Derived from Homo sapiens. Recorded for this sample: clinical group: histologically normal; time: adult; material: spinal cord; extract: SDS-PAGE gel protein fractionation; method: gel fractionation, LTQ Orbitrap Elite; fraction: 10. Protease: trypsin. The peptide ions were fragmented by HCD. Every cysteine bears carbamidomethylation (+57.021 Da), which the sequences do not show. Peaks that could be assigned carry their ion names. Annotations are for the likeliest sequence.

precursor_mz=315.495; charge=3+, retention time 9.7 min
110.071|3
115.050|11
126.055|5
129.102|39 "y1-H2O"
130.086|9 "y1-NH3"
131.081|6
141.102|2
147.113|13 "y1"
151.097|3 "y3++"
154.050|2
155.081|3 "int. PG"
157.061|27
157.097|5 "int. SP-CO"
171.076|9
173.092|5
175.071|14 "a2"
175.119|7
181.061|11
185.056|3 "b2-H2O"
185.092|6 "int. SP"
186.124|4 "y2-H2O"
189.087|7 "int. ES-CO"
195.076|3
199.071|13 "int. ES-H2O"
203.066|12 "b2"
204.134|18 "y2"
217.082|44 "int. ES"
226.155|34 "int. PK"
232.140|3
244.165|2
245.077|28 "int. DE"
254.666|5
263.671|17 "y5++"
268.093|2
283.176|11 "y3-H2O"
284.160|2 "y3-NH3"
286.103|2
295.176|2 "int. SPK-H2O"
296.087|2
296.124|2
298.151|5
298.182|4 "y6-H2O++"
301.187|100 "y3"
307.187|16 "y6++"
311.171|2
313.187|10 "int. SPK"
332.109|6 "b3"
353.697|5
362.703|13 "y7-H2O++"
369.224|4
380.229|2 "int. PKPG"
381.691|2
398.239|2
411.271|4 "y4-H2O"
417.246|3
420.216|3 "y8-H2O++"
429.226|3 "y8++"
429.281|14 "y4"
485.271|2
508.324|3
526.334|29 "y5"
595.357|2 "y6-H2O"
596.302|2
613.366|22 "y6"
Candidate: SDESPKPGK (0.99)
Calculated mass: 943.4611 Da
Cleavages seen: 8 of 8
Source protein: Anillin (ANLN, Q9NQW6)
Residues: 639-647
Precursor neutral mass: 943.463 Da